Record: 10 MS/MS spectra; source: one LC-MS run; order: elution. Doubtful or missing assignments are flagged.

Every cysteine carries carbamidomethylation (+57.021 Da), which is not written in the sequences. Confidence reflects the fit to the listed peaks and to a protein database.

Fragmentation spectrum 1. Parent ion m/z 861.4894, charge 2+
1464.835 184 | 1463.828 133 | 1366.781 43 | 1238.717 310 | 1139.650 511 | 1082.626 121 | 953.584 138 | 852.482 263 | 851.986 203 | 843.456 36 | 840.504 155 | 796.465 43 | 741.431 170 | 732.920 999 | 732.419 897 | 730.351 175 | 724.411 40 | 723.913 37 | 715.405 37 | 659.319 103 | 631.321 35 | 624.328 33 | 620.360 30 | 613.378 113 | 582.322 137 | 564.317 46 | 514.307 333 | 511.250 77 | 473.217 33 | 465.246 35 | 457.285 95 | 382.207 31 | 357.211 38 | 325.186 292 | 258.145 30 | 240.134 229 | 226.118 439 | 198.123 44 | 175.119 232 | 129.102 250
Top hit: EKPQVGEIVQVGPGKR as its M+1 isotope (confidence 0.99)
Calculated monoisotopic mass: 1719.9632 Da
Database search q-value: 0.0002
Stretches of unproven order: P13-K15
Fragment assignments:
1464.835 184 "y14 13C" | 1463.828 133 "y14" | 1366.781 43 "y13" | 1238.717 310 "y12" | 1139.650 511 "y11" | 1082.626 121 "y10" | 953.584 138 "y9" | 852.482 263 "p-NH3(2+)" | 851.986 203 "p-H2O(2+)" | 843.456 36 "none" | 840.504 155 "y8" | 796.465 43 "y15(2+)" | 741.431 170 "y7" | 732.920 999 "y14(2+) 13C" | 732.419 897 "y14(2+)" | 730.351 175 "none" | 724.411 40 "y7-NH3" | 723.913 37 "y14-NH3(2+)" | 715.405 37 "none" | 659.319 103 "none" | 631.321 35 "none" | 624.328 33 "b12-NH3(2+)" | 620.360 30 "none" | 613.378 113 "y6" | 582.322 137 "b5" | 564.317 46 "b5-H2O" | 514.307 333 "y5" | 511.250 77 "internal-PQVGE" | 473.217 33 "none" | 465.246 35 "b4-H2O" | 457.285 95 "y4" | 382.207 31 "internal-PQVG" | 357.211 38 "none" | 325.186 292 "internal-PQV" | 258.145 30 "b2" | 240.134 229 "b2-H2O" | 226.118 439 "internal-PQ" | 198.123 44 "internal-PQ-CO" | 175.119 232 "y1" | 129.102 250 "none"

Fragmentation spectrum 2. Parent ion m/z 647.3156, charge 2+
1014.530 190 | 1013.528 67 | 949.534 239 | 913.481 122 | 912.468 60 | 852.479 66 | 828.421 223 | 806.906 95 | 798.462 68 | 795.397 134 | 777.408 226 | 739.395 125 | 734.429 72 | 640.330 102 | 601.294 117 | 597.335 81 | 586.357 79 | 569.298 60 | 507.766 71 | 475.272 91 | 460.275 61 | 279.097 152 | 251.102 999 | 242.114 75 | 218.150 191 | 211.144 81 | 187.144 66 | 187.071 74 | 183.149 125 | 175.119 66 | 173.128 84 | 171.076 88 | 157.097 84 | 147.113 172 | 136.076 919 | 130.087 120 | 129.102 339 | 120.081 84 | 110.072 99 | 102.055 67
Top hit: DYTDSLHLEAK as its M+2 isotope (confidence 0.99)
Calculated monoisotopic mass: 1290.6092 Da
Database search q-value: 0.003
Stretches of unproven order: D1-Y2, T3-L6, L8-E9
Fragment assignments:
1014.530 190 "y9 13C" | 1013.528 67 "y9" | 949.534 239 "none" | 913.481 122 "none" | 912.468 60 "none" | 852.479 66 "none" | 828.421 223 "none" | 806.906 95 "none" | 798.462 68 "none" | 795.397 134 "none" | 777.408 226 "none" | 739.395 125 "none" | 734.429 72 "none" | 640.330 102 "none" | 601.294 117 "none" | 597.335 81 "y5" | 586.357 79 "none" | 569.298 60 "none" | 507.766 71 "none" | 475.272 91 "none" | 460.275 61 "y4" | 279.097 152 "b2" | 251.102 999 "a2" | 242.114 75 "none" | 218.150 191 "y2" | 211.144 81 "none" | 187.144 66 "none" | 187.071 74 "none" | 183.149 125 "none" | 175.119 66 "none" | 173.128 84 "none" | 171.076 88 "none" | 157.097 84 "none" | 147.113 172 "y1" | 136.076 919 "immonium Y" | 130.087 120 "y1-NH3" | 129.102 339 "y1-H2O" | 120.081 84 "none" | 110.072 99 "immonium H" | 102.055 67 "immonium E"

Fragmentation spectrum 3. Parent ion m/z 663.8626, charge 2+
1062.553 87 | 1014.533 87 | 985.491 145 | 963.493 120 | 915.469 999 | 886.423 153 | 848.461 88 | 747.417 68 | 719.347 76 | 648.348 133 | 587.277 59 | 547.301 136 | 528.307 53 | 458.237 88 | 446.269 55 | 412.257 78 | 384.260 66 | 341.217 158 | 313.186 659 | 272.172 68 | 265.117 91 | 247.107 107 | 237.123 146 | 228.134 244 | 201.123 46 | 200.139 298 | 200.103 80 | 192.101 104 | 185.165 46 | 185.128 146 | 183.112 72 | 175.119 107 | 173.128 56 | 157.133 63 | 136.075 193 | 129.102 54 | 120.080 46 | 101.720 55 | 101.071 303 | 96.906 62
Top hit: unknown

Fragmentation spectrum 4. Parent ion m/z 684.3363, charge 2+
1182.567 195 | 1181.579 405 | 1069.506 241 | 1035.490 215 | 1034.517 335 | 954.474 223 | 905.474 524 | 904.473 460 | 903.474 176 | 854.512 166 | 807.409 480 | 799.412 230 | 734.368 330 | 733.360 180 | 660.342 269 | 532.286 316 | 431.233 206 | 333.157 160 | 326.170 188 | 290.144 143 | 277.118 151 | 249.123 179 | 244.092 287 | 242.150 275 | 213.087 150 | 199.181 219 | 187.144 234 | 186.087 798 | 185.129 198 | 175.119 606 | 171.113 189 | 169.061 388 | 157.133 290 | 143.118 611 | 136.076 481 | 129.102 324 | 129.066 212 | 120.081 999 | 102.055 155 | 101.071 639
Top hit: GIQDFFQTGAQR (confidence 0.75)
Fragment assignments:
1182.567 195 "none" | 1181.579 405 "none" | 1069.506 241 "y9" | 1035.490 215 "none" | 1034.517 335 "none" | 954.474 223 "y8" | 905.474 524 "none" | 904.473 460 "none" | 903.474 176 "none" | 854.512 166 "none" | 807.409 480 "y7" | 799.412 230 "none" | 734.368 330 "none" | 733.360 180 "none" | 660.342 269 "y6" | 532.286 316 "y5" | 431.233 206 "y4" | 333.157 160 "none" | 326.170 188 "none" | 290.144 143 "none" | 277.118 151 "none" | 249.123 179 "none" | 244.092 287 "none" | 242.150 275 "none" | 213.087 150 "none" | 199.181 219 "none" | 187.144 234 "none" | 186.087 798 "none" | 185.129 198 "none" | 175.119 606 "y1" | 171.113 189 "b2" | 169.061 388 "none" | 157.133 290 "none" | 143.118 611 "a2" | 136.076 481 "none" | 129.102 324 "none" | 129.066 212 "none" | 120.081 999 "immonium F" | 102.055 155 "none" | 101.071 639 "immonium Q"

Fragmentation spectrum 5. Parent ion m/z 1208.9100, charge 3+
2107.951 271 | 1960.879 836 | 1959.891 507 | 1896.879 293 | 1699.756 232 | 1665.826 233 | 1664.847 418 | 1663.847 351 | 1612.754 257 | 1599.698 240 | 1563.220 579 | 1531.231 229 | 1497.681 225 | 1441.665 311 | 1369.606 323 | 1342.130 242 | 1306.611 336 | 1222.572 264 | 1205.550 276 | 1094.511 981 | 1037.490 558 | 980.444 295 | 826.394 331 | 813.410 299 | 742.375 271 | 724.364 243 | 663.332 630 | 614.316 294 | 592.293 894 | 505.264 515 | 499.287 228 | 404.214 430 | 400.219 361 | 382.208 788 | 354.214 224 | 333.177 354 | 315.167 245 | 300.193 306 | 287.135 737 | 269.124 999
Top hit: SQSLVDGAAQAVYNKFPYTTQMQGPNYASTAEGK as its M+2 isotope (confidence 0.65); SQSLVDGAAQAVYN[Deamidated]KFPYTTQMQGPNYASTAEGK as its M+1 isotope (confidence 0.15)
A deamidated peptide is hard to tell from a heavier isotope of the unmodified one.
Fragment assignments for the first candidate:
2107.951 271 "none" | 1960.879 836 "none" | 1959.891 507 "none" | 1896.879 293 "none" | 1699.756 232 "none" | 1665.826 233 "none" | 1664.847 418 "none" | 1663.847 351 "none" | 1612.754 257 "none" | 1599.698 240 "none" | 1563.220 579 "none" | 1531.231 229 "none" | 1497.681 225 "none" | 1441.665 311 "none" | 1369.606 323 "none" | 1342.130 242 "none" | 1306.611 336 "none" | 1222.572 264 "y12" | 1205.550 276 "y12-NH3" | 1094.511 981 "y11" | 1037.490 558 "y10" | 980.444 295 "none" | 826.394 331 "y8" | 813.410 299 "none" | 742.375 271 "none" | 724.364 243 "none" | 663.332 630 "y7" | 614.316 294 "none" | 592.293 894 "y6" | 505.264 515 "y5" | 499.287 228 "none" | 404.214 430 "y4" | 400.219 361 "none" | 382.208 788 "none" | 354.214 224 "none" | 333.177 354 "y3" | 315.167 245 "y3-H2O" | 300.193 306 "internal-SLV" | 287.135 737 "none" | 269.124 999 "internal-GPN"

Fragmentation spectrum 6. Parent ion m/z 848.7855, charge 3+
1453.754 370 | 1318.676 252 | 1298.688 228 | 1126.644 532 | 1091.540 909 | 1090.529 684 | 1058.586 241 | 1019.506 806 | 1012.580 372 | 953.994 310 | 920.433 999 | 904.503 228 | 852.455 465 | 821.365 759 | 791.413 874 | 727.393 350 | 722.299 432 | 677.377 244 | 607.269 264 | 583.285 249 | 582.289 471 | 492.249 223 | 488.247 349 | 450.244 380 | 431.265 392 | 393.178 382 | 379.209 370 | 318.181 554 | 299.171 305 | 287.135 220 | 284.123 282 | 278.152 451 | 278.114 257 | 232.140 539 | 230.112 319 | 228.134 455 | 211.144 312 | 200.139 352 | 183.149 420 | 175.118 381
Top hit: AAKPGEIGQPLYNLAVVVDDVDMK as its M+2 isotope (confidence 0.80); AAKPGEIGQPLYN[Deamidated]LAVVVDDVDMK as its M+1 isotope (confidence 0.10)
A deamidated peptide is hard to tell from a heavier isotope of the unmodified one.
Fragment assignments for the first candidate:
1453.754 370 "none" | 1318.676 252 "none" | 1298.688 228 "none" | 1126.644 532 "none" | 1091.540 909 "y10 13C" | 1090.529 684 "y10" | 1058.586 241 "none" | 1019.506 806 "y9" | 1012.580 372 "none" | 953.994 310 "none" | 920.433 999 "y8" | 904.503 228 "none" | 852.455 465 "b9" | 821.365 759 "y7" | 791.413 874 "none" | 727.393 350 "none" | 722.299 432 "y6" | 677.377 244 "none" | 607.269 264 "y5" | 583.285 249 "none" | 582.289 471 "internal-PGEIGQ" | 492.249 223 "y4" | 488.247 349 "internal-PLYN" | 450.244 380 "none" | 431.265 392 "none" | 393.178 382 "y3" | 379.209 370 "none" | 318.181 554 "none" | 299.171 305 "internal-IGQ" | 287.135 220 "none" | 284.123 282 "internal-PGE" | 278.152 451 "y2" | 278.114 257 "none" | 232.140 539 "none" | 230.112 319 "none" | 228.134 455 "none" | 211.144 312 "none" | 200.139 352 "none" | 183.149 420 "none" | 175.118 381 "none"

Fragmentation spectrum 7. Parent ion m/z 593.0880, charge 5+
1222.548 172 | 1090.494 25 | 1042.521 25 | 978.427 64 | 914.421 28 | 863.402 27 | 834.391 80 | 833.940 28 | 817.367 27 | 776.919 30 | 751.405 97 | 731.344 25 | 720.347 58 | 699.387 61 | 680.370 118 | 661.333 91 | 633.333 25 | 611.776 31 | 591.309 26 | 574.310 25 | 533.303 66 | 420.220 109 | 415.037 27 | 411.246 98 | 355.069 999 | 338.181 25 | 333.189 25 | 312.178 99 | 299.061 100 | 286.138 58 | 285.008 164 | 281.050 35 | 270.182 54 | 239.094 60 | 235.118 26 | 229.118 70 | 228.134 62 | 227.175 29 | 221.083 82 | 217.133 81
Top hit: GLDINDVTHVFNYHIPFDSDSYVHR as its M+1 isotope (confidence 0.85)
Calculated monoisotopic mass: 2959.3889 Da
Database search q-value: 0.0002
Stretches of unproven order: G1-D3, I4-I15, P16-F17, S19-D20, H24-R25
Fragment assignments:
1222.548 172 "y10" | 1090.494 25 "none" | 1042.521 25 "none" | 978.427 64 "y8" | 914.421 28 "none" | 863.402 27 "y7" | 834.391 80 "none" | 833.940 28 "none" | 817.367 27 "none" | 776.919 30 "none" | 751.405 97 "none" | 731.344 25 "none" | 720.347 58 "none" | 699.387 61 "none" | 680.370 118 "none" | 661.333 91 "y5" | 633.333 25 "none" | 611.776 31 "y10(2+)" | 591.309 26 "none" | 574.310 25 "y4" | 533.303 66 "none" | 420.220 109 "none" | 415.037 27 "none" | 411.246 98 "y3" | 355.069 999 "none" | 338.181 25 "none" | 333.189 25 "none" | 312.178 99 "y2" | 299.061 100 "none" | 286.138 58 "b3" | 285.008 164 "none" | 281.050 35 "none" | 270.182 54 "none" | 239.094 60 "none" | 235.118 26 "none" | 229.118 70 "none" | 228.134 62 "none" | 227.175 29 "none" | 221.083 82 "none" | 217.133 81 "none"

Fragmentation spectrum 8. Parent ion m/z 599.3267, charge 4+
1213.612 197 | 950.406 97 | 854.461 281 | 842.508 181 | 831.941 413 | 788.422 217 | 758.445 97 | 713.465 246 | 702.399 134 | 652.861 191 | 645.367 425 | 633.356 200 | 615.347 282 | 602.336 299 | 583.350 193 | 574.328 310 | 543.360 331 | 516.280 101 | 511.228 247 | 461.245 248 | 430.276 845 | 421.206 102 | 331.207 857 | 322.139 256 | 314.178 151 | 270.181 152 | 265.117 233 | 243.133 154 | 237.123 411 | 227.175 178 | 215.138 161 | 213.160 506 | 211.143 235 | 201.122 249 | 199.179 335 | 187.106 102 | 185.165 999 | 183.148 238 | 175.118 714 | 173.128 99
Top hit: LVTYGVVSGDVTPIEEIGLVGVR with a sodium ion in place of a proton (+21.982 Da); the site is not settled (confidence 0.90)
Fragment assignments:
1213.612 197 "none" | 950.406 97 "none" | 854.461 281 "none" | 842.508 181 "y8" | 831.941 413 "y16(2+)" | 788.422 217 "y15(2+)" | 758.445 97 "none" | 713.465 246 "y7" | 702.399 134 "y13(2+)" | 652.861 191 "y12(2+)" | 645.367 425 "none" | 633.356 200 "b6" | 615.347 282 "b6-H2O" | 602.336 299 "y11(2+)" | 583.350 193 "y6-NH3" | 574.328 310 "none" | 543.360 331 "y5" | 516.280 101 "b5-H2O" | 511.228 247 "none" | 461.245 248 "none" | 430.276 845 "y4" | 421.206 102 "internal-VTYG" | 331.207 857 "y3" | 322.139 256 "internal-TYG" | 314.178 151 "y3-NH3" | 270.181 152 "internal-GLV" | 265.117 233 "internal-TY" | 243.133 154 "internal-EI" | 237.123 411 "internal-TY-CO" | 227.175 178 "none" | 215.138 161 "internal-EI-CO" | 213.160 506 "b2" | 211.143 235 "internal-PI" | 201.122 249 "internal-VT" | 199.179 335 "none" | 187.106 102 "internal-VS" | 185.165 999 "a2" | 183.148 238 "internal-PI-CO" | 175.118 714 "y1" | 173.128 99 "internal-VT-CO"

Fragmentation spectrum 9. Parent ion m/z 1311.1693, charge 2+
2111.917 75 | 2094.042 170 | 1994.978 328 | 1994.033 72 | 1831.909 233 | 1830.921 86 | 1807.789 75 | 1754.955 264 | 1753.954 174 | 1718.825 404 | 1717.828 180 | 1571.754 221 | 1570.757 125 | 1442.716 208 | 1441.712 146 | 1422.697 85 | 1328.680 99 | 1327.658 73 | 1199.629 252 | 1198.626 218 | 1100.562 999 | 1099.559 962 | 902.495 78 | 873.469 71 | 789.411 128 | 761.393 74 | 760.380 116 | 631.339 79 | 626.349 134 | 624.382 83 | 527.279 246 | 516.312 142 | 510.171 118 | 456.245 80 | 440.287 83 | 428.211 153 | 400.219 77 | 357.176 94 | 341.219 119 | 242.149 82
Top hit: ADAGLVVYLFENEVPEIEDEIVR as its M+2 isotope (confidence 0.85); ADAGLVVYLFEN[Deamidated]EVPEIEDEIVR as its M+1 isotope (confidence 0.15)
A deamidated peptide is hard to tell from a heavier isotope of the unmodified one.
Calculated monoisotopic mass: 2618.3116 Da
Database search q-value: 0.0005
Stretches of unproven order: A1-L5, P15-E16, E20-R23
Fragment assignments for the first candidate:
2111.917 75 "none" | 2094.042 170 "none" | 1994.978 328 "none" | 1994.033 72 "none" | 1831.909 233 "y15 13C" | 1830.921 86 "y15" | 1807.789 75 "none" | 1754.955 264 "none" | 1753.954 174 "none" | 1718.825 404 "y14 13C" | 1717.828 180 "y14" | 1571.754 221 "y13 13C" | 1570.757 125 "y13" | 1442.716 208 "y12 13C" | 1441.712 146 "y12" | 1422.697 85 "none" | 1328.680 99 "none" | 1327.658 73 "y11" | 1199.629 252 "y10 13C" | 1198.626 218 "y10" | 1100.562 999 "y9 13C" | 1099.559 962 "y9" | 902.495 78 "b9" | 873.469 71 "y7" | 789.411 128 "b8" | 761.393 74 "none" | 760.380 116 "y6" | 631.339 79 "y5" | 626.349 134 "b7" | 624.382 83 "none" | 527.279 246 "b6" | 516.312 142 "y4" | 510.171 118 "none" | 456.245 80 "none" | 440.287 83 "none" | 428.211 153 "b5" | 400.219 77 "a5" | 357.176 94 "internal-DAGL" | 341.219 119 "internal-AGLV" | 242.149 82 "internal-AGL"

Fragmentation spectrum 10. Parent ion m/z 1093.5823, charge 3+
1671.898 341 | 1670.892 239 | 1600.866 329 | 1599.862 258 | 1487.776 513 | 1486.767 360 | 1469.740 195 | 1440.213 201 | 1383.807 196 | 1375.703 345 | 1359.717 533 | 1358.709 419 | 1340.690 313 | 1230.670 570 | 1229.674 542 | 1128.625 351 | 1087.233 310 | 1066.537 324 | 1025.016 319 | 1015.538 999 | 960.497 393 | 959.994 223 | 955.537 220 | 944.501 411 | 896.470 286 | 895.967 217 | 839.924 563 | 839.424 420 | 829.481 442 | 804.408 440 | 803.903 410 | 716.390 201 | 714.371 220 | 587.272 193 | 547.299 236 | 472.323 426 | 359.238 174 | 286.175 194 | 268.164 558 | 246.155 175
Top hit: LTALEADKIQQEHEALQETIADLEDILAR as its M+2 isotope (confidence 0.85)
Calculated monoisotopic mass: 3275.6885 Da
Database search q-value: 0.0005
Stretches of unproven order: L1-A3, L4-D7, K8-I9, Q10-E12, H13-E14, E24-D25, A28-R29
Fragment assignments:
1671.898 341 "y15 13C" | 1670.892 239 "y15" | 1600.866 329 "y14 13C" | 1599.862 258 "y14" | 1487.776 513 "y13 13C" | 1486.767 360 "y13" | 1469.740 195 "y13-NH3" | 1440.213 201 "none" | 1383.807 196 "none" | 1375.703 345 "none" | 1359.717 533 "y12 13C" | 1358.709 419 "y12" | 1340.690 313 "b12" | 1230.670 570 "y11 13C" | 1229.674 542 "y11" | 1128.625 351 "y10" | 1087.233 310 "p-NH3(3+)" | 1066.537 324 "none" | 1025.016 319 "y18-NH3(2+)" | 1015.538 999 "y9" | 960.497 393 "b17(2+) 13C" | 959.994 223 "b17(2+)" | 955.537 220 "b9" | 944.501 411 "y8" | 896.470 286 "b16(2+) 13C" | 895.967 217 "b16(2+)" | 839.924 563 "b15(2+) 13C" | 839.424 420 "b15(2+)" | 829.481 442 "y7" | 804.408 440 "b14(2+) 13C" | 803.903 410 "b14(2+)" | 716.390 201 "y6" | 714.371 220 "b7" | 587.272 193 "none" | 547.299 236 "none" | 472.323 426 "y4" | 359.238 174 "y3" | 286.175 194 "b3" | 268.164 558 "b3-H2O" | 246.155 175 "y2"

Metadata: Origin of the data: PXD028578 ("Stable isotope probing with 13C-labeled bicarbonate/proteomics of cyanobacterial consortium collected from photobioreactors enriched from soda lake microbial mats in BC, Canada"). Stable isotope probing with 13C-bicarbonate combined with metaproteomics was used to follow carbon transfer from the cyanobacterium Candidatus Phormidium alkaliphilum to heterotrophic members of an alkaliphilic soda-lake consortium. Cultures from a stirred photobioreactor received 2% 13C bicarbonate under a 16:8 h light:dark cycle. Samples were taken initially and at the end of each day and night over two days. Digestion protease: trypsin. These are HCD spectra acquired on Q Exactive.